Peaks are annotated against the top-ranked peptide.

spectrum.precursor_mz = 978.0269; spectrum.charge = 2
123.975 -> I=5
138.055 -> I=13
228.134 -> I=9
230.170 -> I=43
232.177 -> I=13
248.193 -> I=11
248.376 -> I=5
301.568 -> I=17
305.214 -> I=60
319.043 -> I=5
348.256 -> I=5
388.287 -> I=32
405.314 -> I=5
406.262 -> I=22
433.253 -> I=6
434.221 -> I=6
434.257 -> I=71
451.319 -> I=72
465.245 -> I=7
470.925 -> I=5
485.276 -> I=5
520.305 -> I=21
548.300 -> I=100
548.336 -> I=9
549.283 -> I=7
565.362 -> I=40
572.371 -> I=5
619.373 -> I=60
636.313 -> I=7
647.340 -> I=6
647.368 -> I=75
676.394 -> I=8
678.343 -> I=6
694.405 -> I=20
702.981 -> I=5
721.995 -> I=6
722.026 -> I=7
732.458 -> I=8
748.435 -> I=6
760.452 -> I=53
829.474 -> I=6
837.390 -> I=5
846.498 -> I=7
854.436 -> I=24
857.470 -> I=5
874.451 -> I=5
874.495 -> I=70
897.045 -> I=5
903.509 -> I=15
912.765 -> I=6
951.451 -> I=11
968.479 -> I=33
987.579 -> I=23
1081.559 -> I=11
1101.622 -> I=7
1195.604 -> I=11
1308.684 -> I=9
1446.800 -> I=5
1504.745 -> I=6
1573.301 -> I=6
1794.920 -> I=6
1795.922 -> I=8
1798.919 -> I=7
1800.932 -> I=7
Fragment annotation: 451.319 -> y1 +K[TMTpro], 565.362 -> y2 +N, 694.405 -> y3 +E, 854.436 -> y4 +C[Carbamidomethyl], 968.479 -> y5 +N, 1081.559 -> y6 +I, 1195.604 -> y7 +N, 1308.684 -> y8 +L, 434.257 -> b1 +[TMTpro]-E, 548.300 -> b2 +N, 647.368 -> b3 +V, 760.452 -> b4 +L, 874.495 -> b5 +N, 987.579 -> b6 +I, 1101.622 -> b7 +N, 1504.745 -> b10 +C[Carbamidomethyl]EN, 548.336 -> y2-NH3, 676.394 -> y3-H2O, 951.451 -> y5-NH3, 857.470 -> b5-NH3, 406.262 -> a1, 520.305 -> a2, 619.373 -> a3, 732.458 -> a4, 846.498 -> a5, 228.134 -> int. LN, 305.214 -> tag ion
Candidates: {"[TMTpro]-ENVLNINC[Carbamidomethyl]ENK[TMTpro]": "99%"}
Calculated monoisotopic mass: 1954.0439 Da
Intensity explained: 73%
Cleavages seen: 10 of 10
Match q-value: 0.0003
Protein match: SLIT and NTRK-like family, member 2 (Slitrk2, D3ZK41)
Location: 39-49
Organism: Rattus norvegicus
Stretches of unproven order: none

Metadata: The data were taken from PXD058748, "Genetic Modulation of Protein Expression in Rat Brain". Sample species: Rattus norvegicus. Sample conditions: material: whole brain. Cleaved with trypsin. Precursors were fragmented using HCD; instrument: Orbitrap Fusion.